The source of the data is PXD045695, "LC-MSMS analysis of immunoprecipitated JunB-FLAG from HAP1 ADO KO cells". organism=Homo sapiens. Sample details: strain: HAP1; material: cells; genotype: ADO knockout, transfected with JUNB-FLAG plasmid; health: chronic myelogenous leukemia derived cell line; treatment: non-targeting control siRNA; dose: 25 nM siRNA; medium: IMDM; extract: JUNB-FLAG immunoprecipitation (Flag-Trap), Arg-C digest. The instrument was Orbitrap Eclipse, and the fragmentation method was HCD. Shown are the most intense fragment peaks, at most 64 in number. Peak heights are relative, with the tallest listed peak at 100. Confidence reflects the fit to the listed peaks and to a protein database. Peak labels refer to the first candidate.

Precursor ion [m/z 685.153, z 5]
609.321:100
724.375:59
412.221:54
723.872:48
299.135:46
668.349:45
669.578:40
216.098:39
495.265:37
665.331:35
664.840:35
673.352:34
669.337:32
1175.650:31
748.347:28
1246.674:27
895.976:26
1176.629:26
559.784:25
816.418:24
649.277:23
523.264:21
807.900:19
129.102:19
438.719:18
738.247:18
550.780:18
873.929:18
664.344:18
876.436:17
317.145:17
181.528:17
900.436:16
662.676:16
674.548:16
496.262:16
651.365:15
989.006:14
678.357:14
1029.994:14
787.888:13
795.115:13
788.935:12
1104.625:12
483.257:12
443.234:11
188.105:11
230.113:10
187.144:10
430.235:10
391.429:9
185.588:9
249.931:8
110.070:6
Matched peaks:
609.32  y10^2+
724.38  y12^2+ isotope
412.22  b4-H2O
723.87  y12^2+
299.14  b3-H2O
216.10  b2
495.27  y8^2+
664.84  y11-NH3^2+
673.35  y11^2+
748.35  y6
895.98  b17^2+
559.78  y9^2+
816.42  y14^2+
649.28  y5
807.90  y14-NH3^2+
438.72  y7^2+
550.78  y9-H2O^2+
873.93  y15^2+
664.34  y11-H2O^2+
876.44  y7
317.15  b3
900.44  y16-H2O^2+
1029.99  y19-H2O^2+
787.89  y13^2+
188.11  a2
230.11  internal QT
430.24  b4
Peptide: NTTIPTKKSQVFSTAADGQTQVEIKVC(cam)QGER
Confidence: 90%
Intensity explained: 61%
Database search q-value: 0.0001
From protein: Stress-70 protein, mitochondrial (HSPA9, P38646)
Species: Homo sapiens
Precursor neutral mass: 3420.729 Da
Order not shown by the fragments: N1-T2, P5-A16, C27-R31